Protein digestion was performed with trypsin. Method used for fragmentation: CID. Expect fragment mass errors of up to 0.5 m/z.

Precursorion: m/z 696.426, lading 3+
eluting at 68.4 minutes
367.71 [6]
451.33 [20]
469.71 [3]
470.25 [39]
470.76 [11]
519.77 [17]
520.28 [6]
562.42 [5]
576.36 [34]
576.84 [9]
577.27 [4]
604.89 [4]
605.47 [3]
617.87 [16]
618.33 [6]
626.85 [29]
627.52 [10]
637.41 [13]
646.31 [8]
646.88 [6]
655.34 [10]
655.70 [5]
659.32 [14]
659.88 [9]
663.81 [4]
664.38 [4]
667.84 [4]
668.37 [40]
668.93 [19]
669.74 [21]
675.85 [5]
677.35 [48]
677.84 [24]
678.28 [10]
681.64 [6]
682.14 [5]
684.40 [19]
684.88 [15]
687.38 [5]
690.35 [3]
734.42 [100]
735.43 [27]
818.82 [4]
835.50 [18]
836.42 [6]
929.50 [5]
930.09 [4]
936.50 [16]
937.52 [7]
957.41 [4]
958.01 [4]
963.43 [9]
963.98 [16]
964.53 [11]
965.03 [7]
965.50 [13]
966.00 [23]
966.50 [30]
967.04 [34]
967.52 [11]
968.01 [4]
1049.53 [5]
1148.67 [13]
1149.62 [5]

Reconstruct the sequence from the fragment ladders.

The uncharged mass of the precursor at m/z 696.426 (3+) is 2086.256 Da.

From the C-terminus, the y series, with water plus one proton (19.018) as its origin:
y1 451.33: +432.31 = K(+304.21)
y2 637.41: +186.08 = W
y3 734.42: +97.01 = P
y4 835.50: +101.08 = T
y5 936.50: +101.00 = T
y6 1049.53: +113.03 = L/I
y7 1148.67: +99.14 = V
The last y ion falls 938.59 short of MH+, which corresponds to an unresolved gap

Together the steps give {938.59}VLTTPWK(+304.21), with each open stretch written as its mass. I and L are not distinguished.

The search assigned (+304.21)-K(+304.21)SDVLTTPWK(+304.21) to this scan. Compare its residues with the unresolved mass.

(+304.21)-K(+304.21)SD weighs 938.568, for the gap of 938.59.
Peptide mass: 2086.261 Da (calculated).

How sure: near certain
Interpreted peaks: [(734.42, "y3"), (677.35, "b7^2+"), (668.37, "b7-H2O^2+"), (470.25, "b3^2+"), (576.36, "b5^2+"), (626.85, "b6^2+"), (735.43, "y3 13C"), (451.33, "y1"), (835.50, "y4"), (519.77, "b4^2+"), (617.87, "b6-H2O^2+"), (936.50, "y5"), (637.41, "y2"), (1148.67, "y7"), (937.52, "y5 13C"), (367.71, "y3^2+"), (836.42, "y4 13C"), (1149.62, "y7 13C"), (675.85, "y9^2+"), (1049.53, "y6")]